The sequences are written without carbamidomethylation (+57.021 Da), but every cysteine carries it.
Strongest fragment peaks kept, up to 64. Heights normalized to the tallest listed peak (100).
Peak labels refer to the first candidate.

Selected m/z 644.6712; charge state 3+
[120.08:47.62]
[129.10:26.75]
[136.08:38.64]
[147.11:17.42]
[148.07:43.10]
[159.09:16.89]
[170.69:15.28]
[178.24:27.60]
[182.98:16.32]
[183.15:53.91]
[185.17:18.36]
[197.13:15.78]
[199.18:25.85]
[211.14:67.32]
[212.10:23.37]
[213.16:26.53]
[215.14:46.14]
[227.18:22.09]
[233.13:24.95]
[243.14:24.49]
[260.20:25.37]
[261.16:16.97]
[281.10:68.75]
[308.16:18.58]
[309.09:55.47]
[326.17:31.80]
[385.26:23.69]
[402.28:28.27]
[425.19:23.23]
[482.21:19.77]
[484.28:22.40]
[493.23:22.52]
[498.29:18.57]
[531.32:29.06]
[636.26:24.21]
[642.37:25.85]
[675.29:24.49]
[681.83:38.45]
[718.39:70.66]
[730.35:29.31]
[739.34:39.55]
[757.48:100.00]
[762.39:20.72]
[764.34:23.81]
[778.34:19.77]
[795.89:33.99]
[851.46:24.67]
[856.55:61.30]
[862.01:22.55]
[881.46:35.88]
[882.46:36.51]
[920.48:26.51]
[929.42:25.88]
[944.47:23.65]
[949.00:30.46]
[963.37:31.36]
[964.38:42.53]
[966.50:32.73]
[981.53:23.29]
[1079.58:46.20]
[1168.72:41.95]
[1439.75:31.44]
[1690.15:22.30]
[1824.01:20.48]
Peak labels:
mz,ion
147.11,y1 +K
260.20,y2 +L
402.28,y4 +AA
531.32,y5 +E
757.48,y7 +LI
856.55,y8 +V
243.14,b2 +LE
963.37,b8
129.10,y1-H2O
215.14,a2
Matches: {"LECSSEEQLVLIEAALK": 0.99}
Formula: C83H142N20O30S
Calculated monoisotopic mass: 1930.9921 Da
Share of listed intensity explained: 19%
Bond coverage: 8 of 16
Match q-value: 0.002
From protein: DUF19 domain-containing protein (CELE_F53H4.2, Q93778)
Residues the ladder does not order: L1-E2, C3-Q8

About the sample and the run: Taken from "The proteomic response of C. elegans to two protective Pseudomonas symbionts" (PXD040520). The biological source of the sample is Caenorhabditis elegans. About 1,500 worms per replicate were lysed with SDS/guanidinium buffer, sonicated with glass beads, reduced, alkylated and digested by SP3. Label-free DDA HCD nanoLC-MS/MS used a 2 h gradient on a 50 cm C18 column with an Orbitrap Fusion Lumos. Sample details: material: whole body; genotype: wild type; treatment: Pseudomonas lurida MYb11; time: 12 h post L4 (young adult); medium: peptone-free medium plates. enzyme=trypsin. Fragmentation by HCD; spectra measured on Orbitrap Fusion Lumos.